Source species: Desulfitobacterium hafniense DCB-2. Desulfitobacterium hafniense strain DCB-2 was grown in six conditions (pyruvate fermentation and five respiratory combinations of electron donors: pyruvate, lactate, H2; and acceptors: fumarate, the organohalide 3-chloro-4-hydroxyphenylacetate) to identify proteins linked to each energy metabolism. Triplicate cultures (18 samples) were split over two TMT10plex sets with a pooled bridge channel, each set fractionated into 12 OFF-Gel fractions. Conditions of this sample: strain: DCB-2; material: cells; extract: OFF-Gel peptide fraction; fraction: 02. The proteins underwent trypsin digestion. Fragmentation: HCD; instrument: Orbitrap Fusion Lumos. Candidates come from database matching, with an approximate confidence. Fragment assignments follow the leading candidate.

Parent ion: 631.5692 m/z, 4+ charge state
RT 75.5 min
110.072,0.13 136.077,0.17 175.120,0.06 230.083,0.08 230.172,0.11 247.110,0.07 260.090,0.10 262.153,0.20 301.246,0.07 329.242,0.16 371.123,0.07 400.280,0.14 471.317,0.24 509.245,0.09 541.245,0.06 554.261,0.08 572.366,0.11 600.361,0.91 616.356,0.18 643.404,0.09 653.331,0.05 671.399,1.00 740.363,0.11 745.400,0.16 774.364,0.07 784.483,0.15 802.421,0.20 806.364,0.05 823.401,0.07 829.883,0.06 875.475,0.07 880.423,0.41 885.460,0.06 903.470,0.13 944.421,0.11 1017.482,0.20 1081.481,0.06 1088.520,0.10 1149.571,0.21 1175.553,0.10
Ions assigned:
175.120  y(1) +R
262.153  y(2) +S
554.261  y(4) +YE
653.331  y(5) +V
740.363  y(6) +S
944.421  y(8) +GM(ox)
1081.481  y(9) +H
541.245  y(9)^2
806.364  y(15)^2
329.242  b(1) +(tmt)-V
400.280  b(2) +A
471.317  b(3) +A
600.361  b(4) +E
671.399  b(5) +A
784.483  b(6) +I
823.401  y(7)-CH4SO
880.423  y(8)-CH4SO
1017.482  y(9)-CH4SO
509.245  y(9)-CH4SO^2
1088.520  y(10)-CH4SO
1175.553  y(11)-CH4SO
774.364  y(15)-CH4SO^2
301.246  a(1)
572.366  a(4)
643.404  a(5)
260.090  int SGD
110.072  immonium H
136.077  immonium Y
230.172  tag ion
Best match: (tmt)-VAAEAIQSGDLSAHGM(ox)SVYESR
Estimated probability: 99%
Modifications: a TMT 6/10/11-plex tag on the N-terminus and oxidation on M16
Share of listed intensity explained: 80%
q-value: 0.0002
Protein match: Electron-transferring-flavoprotein dehydrogenase (Dhaf_2774, B8FX79)
Residues: 328-349
Species: Desulfitobacterium hafniense
Measured neutral mass: 2522.248 Da